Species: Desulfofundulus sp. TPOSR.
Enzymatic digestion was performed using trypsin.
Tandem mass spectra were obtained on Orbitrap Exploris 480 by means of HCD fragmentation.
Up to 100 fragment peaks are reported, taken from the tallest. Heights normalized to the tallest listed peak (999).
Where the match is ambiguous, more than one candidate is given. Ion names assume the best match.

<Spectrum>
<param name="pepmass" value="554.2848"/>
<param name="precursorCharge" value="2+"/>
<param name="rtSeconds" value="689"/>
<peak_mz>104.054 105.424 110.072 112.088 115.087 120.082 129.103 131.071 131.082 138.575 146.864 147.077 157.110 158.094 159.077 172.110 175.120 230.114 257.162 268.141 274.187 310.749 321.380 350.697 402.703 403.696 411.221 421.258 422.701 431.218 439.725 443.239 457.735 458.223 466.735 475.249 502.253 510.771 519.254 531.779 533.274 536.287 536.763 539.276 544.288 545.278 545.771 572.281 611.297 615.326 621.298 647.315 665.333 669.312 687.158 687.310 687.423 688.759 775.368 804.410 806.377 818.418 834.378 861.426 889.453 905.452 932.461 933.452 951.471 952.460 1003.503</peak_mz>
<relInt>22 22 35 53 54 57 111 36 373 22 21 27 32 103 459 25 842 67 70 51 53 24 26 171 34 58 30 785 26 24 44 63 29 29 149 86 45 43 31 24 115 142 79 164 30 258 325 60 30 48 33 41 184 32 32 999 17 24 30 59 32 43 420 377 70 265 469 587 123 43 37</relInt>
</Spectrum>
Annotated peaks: [(175.120, "y1"), (274.187, "y2"), (421.258, "y3"), (536.287, "y4"), (665.333, "y5"), (411.221, "y6++"), (439.725, "y7++"), (475.249, "y8++"), (510.771, "y9++"), (159.077, "b2"), (230.114, "b3"), (443.239, "b5"), (572.281, "b6"), (687.310, "b7"), (834.378, "b8"), (933.452, "b9"), (157.110, "y1-H2O"), (158.094, "y1-NH3"), (257.162, "y2-NH3"), (519.254, "y4-NH3"), (647.315, "y5-H2O"), (804.410, "y6-NH3"), (402.703, "y6-NH3++"), (861.426, "y7-NH3"), (431.218, "y7-NH3++"), (932.461, "y8-NH3"), (466.735, "y8-NH3++"), (1003.503, "y9-NH3"), (502.253, "y9-NH3++"), (458.223, "b9-H2O++"), (131.082, "a2"), (544.288, "a6"), (905.452, "a9"), (545.278, "prec-H2O++"), (545.771, "prec-NH3++"), (112.088, "imm(R-NH3)"), (120.082, "imm(F)")]
Sequences that fit:
  SAAGREDFVR [high]
Elemental formula: C46H74N16O16
Intensity explained: 82%
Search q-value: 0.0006
Stretches of unproven order: none